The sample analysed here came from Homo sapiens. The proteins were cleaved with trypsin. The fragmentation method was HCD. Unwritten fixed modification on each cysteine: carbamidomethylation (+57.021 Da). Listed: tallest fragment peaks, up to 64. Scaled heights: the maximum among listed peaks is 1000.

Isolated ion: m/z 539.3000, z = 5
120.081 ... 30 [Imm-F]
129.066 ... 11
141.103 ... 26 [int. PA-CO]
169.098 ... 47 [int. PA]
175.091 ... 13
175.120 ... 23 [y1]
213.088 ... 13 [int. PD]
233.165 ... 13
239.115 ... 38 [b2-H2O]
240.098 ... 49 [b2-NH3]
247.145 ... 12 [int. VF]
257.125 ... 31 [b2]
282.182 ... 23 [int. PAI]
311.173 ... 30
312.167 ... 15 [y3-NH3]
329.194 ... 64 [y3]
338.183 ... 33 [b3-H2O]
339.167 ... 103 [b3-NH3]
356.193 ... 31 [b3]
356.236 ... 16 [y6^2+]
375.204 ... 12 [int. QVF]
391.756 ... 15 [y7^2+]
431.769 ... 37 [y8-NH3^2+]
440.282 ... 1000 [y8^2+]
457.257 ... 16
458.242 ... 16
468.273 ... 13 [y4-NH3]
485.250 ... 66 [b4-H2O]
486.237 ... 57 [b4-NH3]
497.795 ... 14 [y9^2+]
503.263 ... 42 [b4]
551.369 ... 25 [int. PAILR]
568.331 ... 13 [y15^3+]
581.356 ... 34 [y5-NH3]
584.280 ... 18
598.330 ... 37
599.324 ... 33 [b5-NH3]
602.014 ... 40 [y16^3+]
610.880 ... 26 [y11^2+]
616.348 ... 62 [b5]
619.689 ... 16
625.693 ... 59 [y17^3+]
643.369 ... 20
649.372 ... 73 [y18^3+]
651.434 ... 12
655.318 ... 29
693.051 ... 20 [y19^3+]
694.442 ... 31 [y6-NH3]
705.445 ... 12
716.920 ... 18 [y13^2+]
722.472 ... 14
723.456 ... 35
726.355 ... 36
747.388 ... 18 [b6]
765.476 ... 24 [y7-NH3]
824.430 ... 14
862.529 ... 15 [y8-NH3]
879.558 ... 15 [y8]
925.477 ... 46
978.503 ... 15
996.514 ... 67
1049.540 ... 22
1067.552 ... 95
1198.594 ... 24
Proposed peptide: QQVFIMAATNRPDIIDPAILRPGR (almost certain, 99%)
Modified residues: none | Elemental formula: C119H198N36O33S | Error: -0.2 ppm | Bonds covered: 16 of 23 | Species: Homo sapiens | Order taken from the database: N10-R11, P12-D13, I19-R21, P22-G23